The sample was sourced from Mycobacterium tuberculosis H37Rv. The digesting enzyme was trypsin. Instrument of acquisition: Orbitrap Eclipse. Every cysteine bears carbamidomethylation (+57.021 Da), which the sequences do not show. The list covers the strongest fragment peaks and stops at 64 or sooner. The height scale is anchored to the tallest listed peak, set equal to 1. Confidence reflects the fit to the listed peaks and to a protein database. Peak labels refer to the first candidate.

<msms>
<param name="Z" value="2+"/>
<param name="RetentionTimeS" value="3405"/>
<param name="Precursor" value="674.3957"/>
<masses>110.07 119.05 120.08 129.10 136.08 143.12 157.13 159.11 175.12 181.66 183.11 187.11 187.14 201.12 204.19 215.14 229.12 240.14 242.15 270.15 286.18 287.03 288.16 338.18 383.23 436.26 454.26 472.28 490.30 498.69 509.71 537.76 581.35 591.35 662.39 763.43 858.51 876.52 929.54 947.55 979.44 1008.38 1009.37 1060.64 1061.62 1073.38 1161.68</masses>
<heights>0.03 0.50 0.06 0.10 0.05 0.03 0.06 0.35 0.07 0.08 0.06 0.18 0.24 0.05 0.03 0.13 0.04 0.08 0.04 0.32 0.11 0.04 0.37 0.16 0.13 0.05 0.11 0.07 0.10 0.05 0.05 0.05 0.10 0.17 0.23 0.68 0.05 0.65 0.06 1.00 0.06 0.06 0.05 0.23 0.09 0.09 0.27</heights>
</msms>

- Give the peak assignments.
  129.10 -> y1-H2O, 159.11 -> a2, 183.11 -> int. VT-H2O, 187.11 -> b2, 187.14 -> int. TI-CO, 201.12 -> int. VT, 215.14 -> int. TI, 270.15 -> b3-H2O, 286.18 -> int. TIA, 288.16 -> b3, 383.23 -> b4-H2O, 454.26 -> b5-H2O, 472.28 -> b5, 490.30 -> y5, 581.35 -> y12 2+, 591.35 -> y6, 662.39 -> y7, 763.43 -> y8, 858.51 -> y9-H2O, 876.52 -> y9, 929.54 -> y10-H2O, 947.55 -> y10, 1060.64 -> y11, 1161.68 -> y12

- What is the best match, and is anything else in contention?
  SVTIALTATTGGKK (confidence 99%)

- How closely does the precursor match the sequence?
  By calculation the m/z is 674.3957, which means an error of -0.1 ppm.

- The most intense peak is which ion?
  That peak, m/z 947.55, is y10: the last 10 residues (ALTATTGGKK), charge 1+.

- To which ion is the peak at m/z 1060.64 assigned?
  Assignment for m/z 1060.64: y11, i.e. the last 11 residues (IALTATTGGKK), charge 1+.